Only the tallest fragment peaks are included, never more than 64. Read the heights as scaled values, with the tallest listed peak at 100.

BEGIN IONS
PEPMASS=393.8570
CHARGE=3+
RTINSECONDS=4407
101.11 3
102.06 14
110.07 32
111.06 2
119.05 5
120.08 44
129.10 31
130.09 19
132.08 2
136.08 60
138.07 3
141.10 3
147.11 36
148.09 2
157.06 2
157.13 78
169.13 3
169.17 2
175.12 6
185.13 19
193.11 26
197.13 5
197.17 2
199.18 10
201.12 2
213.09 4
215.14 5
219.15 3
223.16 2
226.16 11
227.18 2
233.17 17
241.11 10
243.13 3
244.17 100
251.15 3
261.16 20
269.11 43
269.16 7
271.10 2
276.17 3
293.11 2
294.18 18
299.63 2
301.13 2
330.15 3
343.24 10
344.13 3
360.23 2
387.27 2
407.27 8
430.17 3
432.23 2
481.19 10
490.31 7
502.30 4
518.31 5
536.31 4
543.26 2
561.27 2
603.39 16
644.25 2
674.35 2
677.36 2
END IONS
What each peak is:
ion	m/z
y1	147.11
y2	294.18
y3	407.27
y4	536.31
b2	269.11
b4	481.19
b5	644.25
y1-H2O	129.10
y1-NH3	130.09
y2-H2O	276.17
a2	241.11
MPD internal	344.13
immonium K	101.11
immonium E	102.06
immonium H	110.07
immonium F	120.08
immonium Y	136.08
Peptide candidates:
1. HMPDYELFK, confident, 99%
Modifications: none
Calculated mass: 1178.5430 Da
Intensity explained: 44%
Cleavages seen: 6 of 8
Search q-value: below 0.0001
Precursor neutral mass: 1178.549 Da
Order taken from the database: H1-M2, P3-D4

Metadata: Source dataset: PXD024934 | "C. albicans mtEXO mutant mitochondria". organism=Candida albicans. Conditions of this sample: material: isolated mitochondria; extract: FASP trypsin digest. The sample was digested using trypsin. For these measurements the instrument was LTQ Orbitrap Elite and fragmentation was done by HCD.